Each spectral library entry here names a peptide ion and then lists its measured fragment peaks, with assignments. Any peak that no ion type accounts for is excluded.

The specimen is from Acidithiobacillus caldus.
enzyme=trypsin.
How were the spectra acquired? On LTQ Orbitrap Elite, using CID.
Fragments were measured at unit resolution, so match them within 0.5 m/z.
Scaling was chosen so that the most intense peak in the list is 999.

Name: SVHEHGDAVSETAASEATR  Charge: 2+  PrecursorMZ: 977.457
1) (306.3 60) = b3-H2O
2) (324.1 88) = b3
3) (347.2 41) = y3
4) (453.2 158) = b4
5) (476.4 41) = y4
6) (562.3 144) = a5
7) (563.3 114) = y5
8) (572.4 37) = b5-H2O
9) (590.3 204) = b5
10) (629.4 39) = b6-H2O
11) (634.4 135) = y6
12) (647.5 60) = b6
13) (705.4 108) = y7
14) (744.2 44) = b7-H2O
15) (762.3 304) = b7
16) (763.4 71) = b7 iso1
17) (806.4 224) = y8
18) (807.3 67) = y8 iso1
19) (815.4 39) = b8-H2O
20) (833.4 176) = b8
21) (875.5 74) = y17-H2O^2+
22) (884.6 999) = y17^2+
23) (932.5 436) = b9
24) (933.6 164) = b9 iso1
25) (935.5 123) = y9
26) (968.7 277) = precursor-H2O^2+
27) (1001.5 47) = b10-H2O
28) (1022.5 722) = y10
29) (1023.6 248) = y10 iso1
30) (1121.7 272) = y11
31) (1122.7 108) = y11 iso1
32) (1130.5 48) = b11-H2O
33) (1148.5 104) = b11
34) (1192.7 477) = y12
35) (1193.6 217) = y12 iso1
36) (1307.7 150) = y13
37) (1308.7 56) = y13 iso1
38) (1320.7 60) = b13
39) (1364.7 709) = y14
40) (1365.7 312) = y14 iso1
41) (1391.7 86) = b14
42) (1501.8 574) = y15
43) (1502.8 280) = y15 iso1
44) (1607.8 68) = b16
45) (1612.8 59) = y16-H2O
46) (1630.8 193) = y16
47) (1632.0 91) = y16 iso1
Conf.: confident, 99%

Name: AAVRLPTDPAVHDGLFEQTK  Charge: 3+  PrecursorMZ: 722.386
1) (505.2 39) = y4
2) (537.9 97) = y9^2+ or b11-NH3^2+
3) (587.3 38) = y10^2+
4) (652.3 21) = y5
5) (671.5 999) = y12^2+
6) (700.9 35) = b14^2+
7) (822.4 56) = y7
8) (824.5 502) = b8
9) (825.4 176) = b8 iso1
10) (937.4 69) = y8
11) (938.5 35) = y8 iso1
12) (992.5 29) = b10
13) (1091.6 47) = b11
Conf.: confident, 99%